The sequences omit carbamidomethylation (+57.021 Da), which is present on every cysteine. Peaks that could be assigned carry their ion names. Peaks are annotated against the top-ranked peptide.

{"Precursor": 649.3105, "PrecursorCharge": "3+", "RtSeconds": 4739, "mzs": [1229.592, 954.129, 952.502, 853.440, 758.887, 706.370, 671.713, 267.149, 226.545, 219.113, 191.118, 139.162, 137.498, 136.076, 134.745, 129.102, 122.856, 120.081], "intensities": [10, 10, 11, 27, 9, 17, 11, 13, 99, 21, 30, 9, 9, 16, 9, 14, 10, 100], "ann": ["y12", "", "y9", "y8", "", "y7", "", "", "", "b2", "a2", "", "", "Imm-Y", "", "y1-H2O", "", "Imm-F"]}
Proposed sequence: FAFFGM[Oxidation]GGYVFGTDKTGK [highly likely]
PTMs: oxidation on M6
Formula: C92H128N20O25S
Precursor error: +0.8 ppm
Cleavages seen: 5 of 17
Neutral mass: 1944.910 Da
Peptide ends: one end was not made by the enzyme
Order not shown by the fragments: F1-A2, F3-M6, G7-Y9, G12-K18

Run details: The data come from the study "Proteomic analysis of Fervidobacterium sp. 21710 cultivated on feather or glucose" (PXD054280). Proteins extracted by bead-beating, short SDS-PAGE migration, single band excised, cysteines alkylated, trypsin digestion; peptides analysed on Orbitrap Exploris 480 in data-dependent mode; spectral counting. Sample conditions: organism: Fervidobacterium sp; strain: DSM 21710; genome: CP126500. The protease here was trypsin. Measurements were performed with Orbitrap Exploris 480 as the instrument.